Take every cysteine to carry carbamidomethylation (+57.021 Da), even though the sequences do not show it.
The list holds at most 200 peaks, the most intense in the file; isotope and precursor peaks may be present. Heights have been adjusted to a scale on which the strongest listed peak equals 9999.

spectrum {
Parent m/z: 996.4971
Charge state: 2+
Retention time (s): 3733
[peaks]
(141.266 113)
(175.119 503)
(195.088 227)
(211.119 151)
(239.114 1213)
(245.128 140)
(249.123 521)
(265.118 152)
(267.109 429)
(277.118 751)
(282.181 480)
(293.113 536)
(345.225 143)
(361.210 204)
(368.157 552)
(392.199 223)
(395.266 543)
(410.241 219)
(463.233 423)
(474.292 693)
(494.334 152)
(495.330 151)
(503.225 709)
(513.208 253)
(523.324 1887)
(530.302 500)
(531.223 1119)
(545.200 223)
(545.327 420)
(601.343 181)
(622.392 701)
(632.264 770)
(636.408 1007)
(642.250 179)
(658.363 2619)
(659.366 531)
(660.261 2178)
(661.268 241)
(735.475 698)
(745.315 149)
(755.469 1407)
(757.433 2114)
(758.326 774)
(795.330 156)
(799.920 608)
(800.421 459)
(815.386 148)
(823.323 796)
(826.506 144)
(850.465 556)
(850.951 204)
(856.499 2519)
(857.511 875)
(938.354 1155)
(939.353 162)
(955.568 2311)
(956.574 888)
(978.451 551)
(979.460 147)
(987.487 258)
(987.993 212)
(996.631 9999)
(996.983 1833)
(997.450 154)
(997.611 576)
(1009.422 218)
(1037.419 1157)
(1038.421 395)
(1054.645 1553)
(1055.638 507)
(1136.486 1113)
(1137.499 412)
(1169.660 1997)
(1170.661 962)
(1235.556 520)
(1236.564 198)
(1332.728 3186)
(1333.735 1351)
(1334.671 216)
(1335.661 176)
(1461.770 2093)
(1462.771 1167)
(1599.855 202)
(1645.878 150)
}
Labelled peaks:
175.119,y1
345.225,y3
530.302,y6
601.343,y7
658.363,y8
757.433,y9
856.499,y10
955.568,y11
1054.645,y12
1169.660,y13
1332.728,y14
1461.770,y15
799.920,y16²⁺
293.113,b2
531.223,b4
660.261,b5
823.323,b6
938.354,b7
1037.419,b8
1136.486,b9
1235.556,b10
513.208,b4-H2O
642.250,b5-H2O
815.386,b16-H2O²⁺
265.118,a2
503.225,a4
632.264,a5
795.330,a6
1009.422,a8
987.487,prec-H2O²⁺
211.119,TH-CO internal
239.114,TH internal
267.109,HE internal
368.157,ETH internal
545.200,HEYD internal
659.366,y8 M+1
661.268,b5 M+1
800.421,y16²⁺ M+1
939.353,b7 M+1
956.574,y11 M+1
987.993,prec-H2O²⁺ M+1
1038.421,b8 M+1
1137.499,b9 M+1
1170.661,y13 M+1
1236.564,b10 M+1
1333.735,y14 M+1
1462.771,y15 M+1
Match: YETHEYDVVVVGAGGAGLR
Match probability: 99%
Precursor mass error: +2.4 ppm
Share of listed intensity explained: 59%
From protein: Succinate dehydrogenase flavoprotein subunit (sdhA, Q59661)

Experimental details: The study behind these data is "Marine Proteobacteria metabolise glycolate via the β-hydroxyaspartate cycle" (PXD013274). The sample under study is from Paracoccus denitrificans PD1222. Recorded for this sample: strain: PD1222; material: cells; time: mid-exponential phase; extract: SDS lysate, tryptic peptides (SP3). The digestion used trypsin. Source instrument: Q Exactive.